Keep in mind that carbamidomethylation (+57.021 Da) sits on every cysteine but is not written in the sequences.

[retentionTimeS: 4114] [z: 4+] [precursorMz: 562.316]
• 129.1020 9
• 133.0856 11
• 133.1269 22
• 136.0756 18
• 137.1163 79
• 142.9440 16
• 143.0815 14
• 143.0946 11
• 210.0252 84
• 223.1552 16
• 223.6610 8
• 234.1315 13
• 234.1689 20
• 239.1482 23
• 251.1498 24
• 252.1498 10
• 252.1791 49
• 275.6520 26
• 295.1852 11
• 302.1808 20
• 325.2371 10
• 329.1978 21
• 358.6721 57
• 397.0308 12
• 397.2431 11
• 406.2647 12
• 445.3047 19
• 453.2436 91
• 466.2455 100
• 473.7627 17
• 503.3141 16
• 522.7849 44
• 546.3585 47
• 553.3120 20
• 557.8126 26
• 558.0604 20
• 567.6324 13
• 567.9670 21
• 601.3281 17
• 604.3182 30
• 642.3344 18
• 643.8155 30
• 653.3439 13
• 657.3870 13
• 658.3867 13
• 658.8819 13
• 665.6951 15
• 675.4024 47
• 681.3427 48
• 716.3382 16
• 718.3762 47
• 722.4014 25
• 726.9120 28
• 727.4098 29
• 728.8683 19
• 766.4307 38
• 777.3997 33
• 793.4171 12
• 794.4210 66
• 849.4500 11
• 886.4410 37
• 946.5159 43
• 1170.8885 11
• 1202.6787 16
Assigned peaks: {"b(8)^2": 466.2455, "b(4)": 453.2436, "y(1)-H2O": 137.1163, "b(7)": 794.4210, "y(2)": 252.1791, "b(6)": 681.3427, "y(6)": 675.4024, "y(5)": 546.3585, "b(12)^2": 718.3762, "b(9)^2": 522.7849, "a(7)": 766.4307, "b(7)-NH3": 777.3997, "b(10)^2": 604.3182, "y(12)^2 iso1": 727.4098, "y(12)^2": 726.9120, "prec-H2O^4": 557.8126, "b(5)^2": 275.6520, "int. IH": 251.1498, "y(6)-H2O^2": 329.1978, "b(14)^3 iso1": 567.9670, "y(2)-H2O": 234.1689, "prec-NH3^4": 558.0604, "y(4)": 445.3047, "imm(Y)": 136.0756, "b(15)^3": 601.3281, "y(4)^2": 223.1552, "y(10)": 1202.6787, "b(17)^3": 665.6951, "y(6)-H2O": 657.3870, "y(11)^2": 658.3867, "a(6)": 653.3439, "b(14)^3": 567.6324, "y(7)^2": 406.2647, "int. TGK(+8)": 295.1852}
First choice: R(+10)TGQPMIHIYLDK(+8)ETGK(+8)PK(+8)
Posterior probability: 99%
Also possible: nothing close
Elemental formula: C74[13C]24H162N18[15N]10O28S | Cleavages seen: 12 of 18 | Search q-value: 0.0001 | Protein match: RNA-binding protein EWS (EWSR1, Q01844) | Protein positions: 392-410 | Taxon: Homo sapiens

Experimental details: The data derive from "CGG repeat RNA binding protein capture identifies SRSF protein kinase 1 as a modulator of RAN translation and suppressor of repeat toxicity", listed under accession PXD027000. The specimen is from Homo sapiens. The sample: strain: HEK293T; material: cells; extract: FLAG pull-down of PP7-tagged RNA. The digesting enzyme was trypsin. The instrument in this experiment was Orbitrap Fusion; ions were fragmented by HCD.